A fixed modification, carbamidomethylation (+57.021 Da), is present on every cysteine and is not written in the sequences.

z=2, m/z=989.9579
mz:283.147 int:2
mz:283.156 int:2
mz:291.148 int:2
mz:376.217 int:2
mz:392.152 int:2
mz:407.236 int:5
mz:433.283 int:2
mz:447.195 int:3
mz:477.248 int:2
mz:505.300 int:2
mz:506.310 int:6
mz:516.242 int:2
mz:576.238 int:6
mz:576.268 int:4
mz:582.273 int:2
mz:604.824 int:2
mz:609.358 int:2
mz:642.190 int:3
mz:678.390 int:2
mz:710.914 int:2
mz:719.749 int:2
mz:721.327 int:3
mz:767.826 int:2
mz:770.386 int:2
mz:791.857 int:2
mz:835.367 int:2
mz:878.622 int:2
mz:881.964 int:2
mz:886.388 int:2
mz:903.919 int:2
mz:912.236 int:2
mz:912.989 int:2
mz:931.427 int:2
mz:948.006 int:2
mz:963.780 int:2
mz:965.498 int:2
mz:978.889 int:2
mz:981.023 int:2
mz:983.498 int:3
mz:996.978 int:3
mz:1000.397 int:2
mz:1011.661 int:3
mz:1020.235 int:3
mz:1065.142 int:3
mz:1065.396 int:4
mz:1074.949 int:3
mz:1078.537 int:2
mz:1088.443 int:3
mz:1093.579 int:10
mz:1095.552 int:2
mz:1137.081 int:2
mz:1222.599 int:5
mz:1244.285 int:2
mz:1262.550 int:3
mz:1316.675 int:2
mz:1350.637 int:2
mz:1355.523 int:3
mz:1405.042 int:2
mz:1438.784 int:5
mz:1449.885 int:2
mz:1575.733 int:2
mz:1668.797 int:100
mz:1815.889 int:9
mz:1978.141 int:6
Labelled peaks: 407.236 (y3) | 1222.599 (y10) | 1668.797 (y14) | 283.147 (a2)
Candidates, best first: {"YFPSFDEPFEDVVYPK": "60%"}

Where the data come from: The sample was taken from Arabidopsis thaliana. Sample details: material: seedlings; time: 10 days; extract: anti-GFP immunoprecipitation. Proteolysis: trypsin. Acquisition details: instrument timsTOF Pro, fragmentation CID.